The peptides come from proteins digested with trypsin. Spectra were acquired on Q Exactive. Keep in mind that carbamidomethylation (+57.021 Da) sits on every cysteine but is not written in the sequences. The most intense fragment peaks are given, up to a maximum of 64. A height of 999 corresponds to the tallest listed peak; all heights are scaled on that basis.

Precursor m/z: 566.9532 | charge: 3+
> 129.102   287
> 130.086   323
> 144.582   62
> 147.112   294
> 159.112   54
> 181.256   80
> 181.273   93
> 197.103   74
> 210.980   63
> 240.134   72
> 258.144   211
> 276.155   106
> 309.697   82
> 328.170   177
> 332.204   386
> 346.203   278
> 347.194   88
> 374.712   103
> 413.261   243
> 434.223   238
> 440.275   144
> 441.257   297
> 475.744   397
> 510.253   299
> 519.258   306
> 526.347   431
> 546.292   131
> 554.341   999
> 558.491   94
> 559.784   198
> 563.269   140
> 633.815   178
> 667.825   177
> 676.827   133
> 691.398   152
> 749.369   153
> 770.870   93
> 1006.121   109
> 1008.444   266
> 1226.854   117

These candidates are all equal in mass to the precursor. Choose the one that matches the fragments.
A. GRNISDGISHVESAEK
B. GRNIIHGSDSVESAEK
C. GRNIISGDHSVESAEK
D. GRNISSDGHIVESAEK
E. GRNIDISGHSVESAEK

Option: B; peptide: GRNIIHGSDSVESAEK. b and y ions that find a matching peak: 9 for A, 16 for B, 12 for C, 9 for D and 11 for E.

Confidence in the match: 0.99
Fragment assignments: y1 +K (147.112) | y2 +E (276.155) | y3 +A (347.194) | y4 +S (434.223) | y5 +E (563.269) | y7 +SV (749.369) | y10 +GSD (1008.444) | b3 +GRN (328.170) | b4 +I (441.257) | b5 +I (554.341) | b6 +H (691.398) | b6^2 (346.203) | b7^2 +G (374.712) | b9^2 +SD (475.744) | b10^2 +S (519.258) | b13^2 +VES (676.827) | y1-H2O (129.102) | y1-NH3 (130.086) | y2-H2O (258.144) | b2-NH3 (197.103) | b10-H2O^2 (510.253) | b11-H2O^2 (559.784) | b13-H2O^2 (667.825) | a4 (413.261) | a5 (526.347)